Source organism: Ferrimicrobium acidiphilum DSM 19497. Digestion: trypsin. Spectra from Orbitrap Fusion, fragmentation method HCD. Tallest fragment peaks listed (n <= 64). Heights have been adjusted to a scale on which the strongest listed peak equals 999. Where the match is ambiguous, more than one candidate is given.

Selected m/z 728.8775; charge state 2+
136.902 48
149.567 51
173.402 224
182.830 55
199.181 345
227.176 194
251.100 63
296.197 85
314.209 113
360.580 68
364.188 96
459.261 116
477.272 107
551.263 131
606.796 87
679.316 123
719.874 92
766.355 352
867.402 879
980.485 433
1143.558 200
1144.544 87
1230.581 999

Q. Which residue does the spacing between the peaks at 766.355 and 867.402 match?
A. The separation is 101.047, consistent with threonine (T) at residue mass 101.048.

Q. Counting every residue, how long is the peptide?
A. Length: 13 residues.

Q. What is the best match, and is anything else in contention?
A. LISYLTSQSGMTR
Assignment confidence: 99%

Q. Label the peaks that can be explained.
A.
- 199.181: a(2)
- 227.176: b(2)
- 296.197: b(3)-H2O
- 314.209: b(3)
- 364.188: ISY internal
- 459.261: b(4)-H2O
- 477.272: b(4)
- 551.263: y(5)
- 679.316: y(6)
- 719.874: precursor-H2O++
- 766.355: y(7)
- 867.402: y(8)
- 980.485: y(9)
- 1143.558: y(10)
- 1230.581: y(11)

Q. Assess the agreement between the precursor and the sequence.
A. +0.9 ppm, based on a calculated m/z of 728.8769.

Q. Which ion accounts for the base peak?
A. m/z 1230.581 is labelled y(11), which refers to the last 11 residues (SYLTSQSGMTR), charge 1+.

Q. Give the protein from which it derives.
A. Multiple sugar-binding protein (msmE, A0A0D8FU92), residues 291 to 303.